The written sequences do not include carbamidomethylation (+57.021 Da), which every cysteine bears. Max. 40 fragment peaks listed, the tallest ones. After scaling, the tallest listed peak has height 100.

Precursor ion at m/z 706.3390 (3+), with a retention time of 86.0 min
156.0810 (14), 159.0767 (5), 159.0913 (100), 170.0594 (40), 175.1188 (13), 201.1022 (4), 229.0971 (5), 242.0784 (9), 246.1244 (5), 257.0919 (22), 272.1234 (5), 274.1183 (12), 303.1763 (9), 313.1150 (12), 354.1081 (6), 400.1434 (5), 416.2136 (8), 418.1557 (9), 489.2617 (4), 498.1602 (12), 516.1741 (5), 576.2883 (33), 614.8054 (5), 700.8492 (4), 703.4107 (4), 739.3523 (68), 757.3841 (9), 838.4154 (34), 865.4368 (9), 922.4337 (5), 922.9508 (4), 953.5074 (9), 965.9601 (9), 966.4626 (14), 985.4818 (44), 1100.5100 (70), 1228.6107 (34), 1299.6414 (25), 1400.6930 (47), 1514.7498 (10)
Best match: WSDGSAITAKDFVYSWQR
P(correct): 99%
Next best: none
Modified residues: none
Molecular formula: C97H137N25O29
Error: -2.9 ppm
Intensity explained: 74%
Precursor neutral mass: 2115.995 Da
Annotated peaks:
- int. SA, 159.0767
- imm. W, 159.0913
- y1, 175.1188
- a2, 246.1244
- b2, 274.1183
- y2, 303.1763
- int. TAKD, 416.2136
- y3, 489.2617
- y4, 576.2883
- y9^2, 614.8054
- y11^2, 700.8492
- y5, 739.3523
- y12^2, 757.3841
- y6, 838.4154
- y17^2, 965.9601
- y17^2 iso1, 966.4626
- y7, 985.4818
- y8, 1100.5100
- y9, 1228.6107
- y10, 1299.6414
- y11, 1400.6930

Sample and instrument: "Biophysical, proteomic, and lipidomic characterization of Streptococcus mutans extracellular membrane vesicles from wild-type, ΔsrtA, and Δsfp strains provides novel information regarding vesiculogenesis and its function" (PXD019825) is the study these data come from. The biological material was derived from Streptococcus mutans serotype C. Conditions of this sample: material: cytoplasmic membrane; medium: Terleckyj defined medium; genotype: sfp deletion. Protease for the digest: trypsin. The experiment used Q Exactive HF as its mass spectrometer.